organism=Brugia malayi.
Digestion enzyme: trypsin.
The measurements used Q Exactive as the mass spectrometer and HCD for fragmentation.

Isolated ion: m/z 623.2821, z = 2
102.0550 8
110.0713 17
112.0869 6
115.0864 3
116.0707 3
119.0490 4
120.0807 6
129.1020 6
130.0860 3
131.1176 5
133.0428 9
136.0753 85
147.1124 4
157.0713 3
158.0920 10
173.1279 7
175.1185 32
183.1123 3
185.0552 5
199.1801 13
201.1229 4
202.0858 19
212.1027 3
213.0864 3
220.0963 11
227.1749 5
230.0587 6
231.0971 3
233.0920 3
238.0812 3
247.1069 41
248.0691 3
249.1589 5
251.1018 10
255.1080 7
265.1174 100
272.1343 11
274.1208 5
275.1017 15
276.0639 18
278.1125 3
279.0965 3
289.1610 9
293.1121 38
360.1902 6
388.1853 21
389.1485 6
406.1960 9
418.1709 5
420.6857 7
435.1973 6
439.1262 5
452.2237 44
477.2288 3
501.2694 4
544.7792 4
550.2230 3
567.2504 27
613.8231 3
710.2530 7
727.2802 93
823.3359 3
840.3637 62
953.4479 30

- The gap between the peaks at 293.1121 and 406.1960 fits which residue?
  Gap: 113.0839 | Match: leucine or isoleucine (L/I) | Residue mass: 113.0841

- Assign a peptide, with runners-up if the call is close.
  EYLLC(cam)DYNR
Probability correct: 99%

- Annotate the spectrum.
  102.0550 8 a_1
110.0713 17 unknown
112.0869 6 imm. R-NH3
115.0864 3 unknown
116.0707 3 unknown
119.0490 4 unknown
120.0807 6 unknown
129.1020 6 unknown
130.0860 3 unknown
131.1176 5 unknown
133.0428 9 imm. C(cam)
136.0753 85 imm. Y
147.1124 4 unknown
157.0713 3 unknown
158.0920 10 y_1-NH3
173.1279 7 unknown
175.1185 32 y_1
183.1123 3 unknown
185.0552 5 unknown
199.1801 13 internal LL-CO
201.1229 4 unknown
202.0858 19 unknown
212.1027 3 unknown
213.0864 3 unknown
220.0963 11 unknown
227.1749 5 internal LL
230.0587 6 unknown
231.0971 3 unknown
233.0920 3 unknown
238.0812 3 unknown
247.1069 41 unknown
248.0691 3 internal C(cam)D-CO
249.1589 5 unknown
251.1018 10 internal DY-CO
255.1080 7 unknown
265.1174 100 a_2
272.1343 11 y_2-NH3
274.1208 5 internal LC(cam)
275.1017 15 b_2-H2O
276.0639 18 internal C(cam)D
278.1125 3 internal YN
279.0965 3 internal DY
289.1610 9 y_2
293.1121 38 b_2
360.1902 6 unknown
388.1853 21 b_3-H2O
389.1485 6 internal LC(cam)D
406.1960 9 b_3
418.1709 5 unknown
420.6857 7 y_6²⁺
435.1973 6 y_3-NH3
439.1262 5 internal C(cam)DY
452.2237 44 y_3
477.2288 3 y_7²⁺
501.2694 4 b_4-H2O
544.7792 4 unknown
550.2230 3 y_4-NH3
567.2504 27 y_4
613.8231 3 unknown
710.2530 7 y_5-NH3
727.2802 93 y_5
823.3359 3 y_6-NH3
840.3637 62 y_6
953.4479 30 y_7

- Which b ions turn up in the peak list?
  b2 and b3.

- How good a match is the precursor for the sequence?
  Calc. m/z 623.2821, error +0.1 ppm.

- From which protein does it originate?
  F-actin-capping protein subunit beta (bma-cap-2, A0A0H5S6L4), residues 58 to 66.